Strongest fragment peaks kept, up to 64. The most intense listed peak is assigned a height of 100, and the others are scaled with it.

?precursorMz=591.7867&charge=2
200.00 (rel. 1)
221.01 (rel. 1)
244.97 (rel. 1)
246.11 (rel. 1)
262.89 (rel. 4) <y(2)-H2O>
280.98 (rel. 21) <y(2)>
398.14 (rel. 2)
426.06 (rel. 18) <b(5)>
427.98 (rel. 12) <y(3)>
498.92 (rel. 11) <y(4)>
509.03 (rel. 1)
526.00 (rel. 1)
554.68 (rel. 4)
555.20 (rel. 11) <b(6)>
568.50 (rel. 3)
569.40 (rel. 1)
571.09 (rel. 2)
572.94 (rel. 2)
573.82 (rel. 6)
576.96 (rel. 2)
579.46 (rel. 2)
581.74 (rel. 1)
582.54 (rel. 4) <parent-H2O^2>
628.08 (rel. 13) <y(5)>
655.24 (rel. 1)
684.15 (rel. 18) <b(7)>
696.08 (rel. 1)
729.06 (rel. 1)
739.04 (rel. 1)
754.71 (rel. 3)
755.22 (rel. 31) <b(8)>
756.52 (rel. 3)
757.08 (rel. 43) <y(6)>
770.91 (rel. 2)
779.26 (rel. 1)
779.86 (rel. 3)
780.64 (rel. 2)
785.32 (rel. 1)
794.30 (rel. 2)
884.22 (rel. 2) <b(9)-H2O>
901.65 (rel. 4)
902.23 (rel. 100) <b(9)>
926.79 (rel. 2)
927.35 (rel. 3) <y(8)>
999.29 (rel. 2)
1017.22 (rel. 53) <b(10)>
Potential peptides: {"IAAGIEEAFDF": 0.99}
Modifications: none | Precursor error: -1.4 ppm | Intensity explained: 85% | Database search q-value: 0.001 | Observed mass: 1181.559 Da | Order not shown by the fragments: I1-A3, G4-I5

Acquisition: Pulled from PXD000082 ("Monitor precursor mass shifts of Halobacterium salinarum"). The study's record names Halobacterium salinarum and Homo sapiens. Conditions of this sample: strain: NRC-1; material: gas vesicle-depleted cell lysate; medium: complex Halobacterium medium with trace metals (CM+). Proteolysis was carried out with trypsin. Fragmentation: CID; instrument: LTQ Orbitrap. Fragment tolerance: 0.5 m/z.